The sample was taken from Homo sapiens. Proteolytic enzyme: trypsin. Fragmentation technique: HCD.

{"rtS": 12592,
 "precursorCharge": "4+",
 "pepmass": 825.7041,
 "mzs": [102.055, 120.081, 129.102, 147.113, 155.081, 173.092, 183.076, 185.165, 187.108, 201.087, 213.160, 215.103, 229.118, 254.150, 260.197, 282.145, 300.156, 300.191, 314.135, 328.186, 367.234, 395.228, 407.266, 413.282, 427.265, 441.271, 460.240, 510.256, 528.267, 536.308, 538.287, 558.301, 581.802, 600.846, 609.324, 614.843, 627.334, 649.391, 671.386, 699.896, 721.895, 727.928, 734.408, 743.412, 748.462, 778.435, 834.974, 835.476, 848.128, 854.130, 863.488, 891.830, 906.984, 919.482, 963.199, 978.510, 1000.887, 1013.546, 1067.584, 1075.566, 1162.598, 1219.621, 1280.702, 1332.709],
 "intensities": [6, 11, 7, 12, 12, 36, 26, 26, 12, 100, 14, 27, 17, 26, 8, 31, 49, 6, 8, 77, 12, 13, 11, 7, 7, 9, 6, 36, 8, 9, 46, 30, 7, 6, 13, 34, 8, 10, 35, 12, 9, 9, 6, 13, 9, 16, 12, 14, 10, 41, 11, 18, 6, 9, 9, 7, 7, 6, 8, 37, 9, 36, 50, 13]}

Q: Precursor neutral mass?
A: The calculation (m/z − 1.00728) × 4 returns 3298.787 Da.

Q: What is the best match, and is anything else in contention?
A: EAVLDVIPTDIHQRAPVILGSPDDVLEFLK
Posterior probability: 0.99

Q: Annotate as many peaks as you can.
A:
- 147.11: y1 +K
- 260.20: y2 +L
- 407.27: y3 +F
- 536.31: y4 +E
- 649.39: y5 +L
- 748.46: y6 +V
- 863.49: y7 +D
- 978.51: y8 +D
- 1075.57: y9 +P
- 538.29: y9^2+
- 1162.60: y10 +S
- 581.80: y10^2+
- 1219.62: y11 +G
- 1332.71: y12 +L
- 1067.58: y19^2+
- 1280.70: y23^2+
- 854.13: y23^3+
- 891.83: y24^3+ +I
- 963.20: y26^3+ +DV
- 1000.89: y27^3+ +L
- 201.09: b2 +EA
- 300.16: b3 +V
- 528.27: b5 +LD
- 627.33: b6 +V
- 129.10: y1-H2O
- 183.08: b2-H2O
- 282.15: b3-H2O
- 395.23: b4-H2O
- 510.26: b5-H2O
- 609.32: b6-H2O
- 102.06: a1
- 173.09: a2
- 185.17: internal VL-CO
- 187.11: internal DV-CO
- 213.16: internal VL
- 215.10: internal DV
- 229.12: internal LD
- 314.14: internal PTD
- 328.19: internal VLD
- 441.27: internal LDVI
- 120.08: immonium F

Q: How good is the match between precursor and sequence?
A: Expected m/z 825.7026; deviation +1.8 ppm.

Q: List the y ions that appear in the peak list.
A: y1, y2, y3, y4, y5, y6, y7, y8, y9, y10, y11, y12, y19, y23, y24, y26 and y27.

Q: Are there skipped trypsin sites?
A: 1 missed, following R14.

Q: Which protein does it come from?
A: Fructose-1,6-bisphosphatase 1 (FBP1, P09467), residues 301 to 330.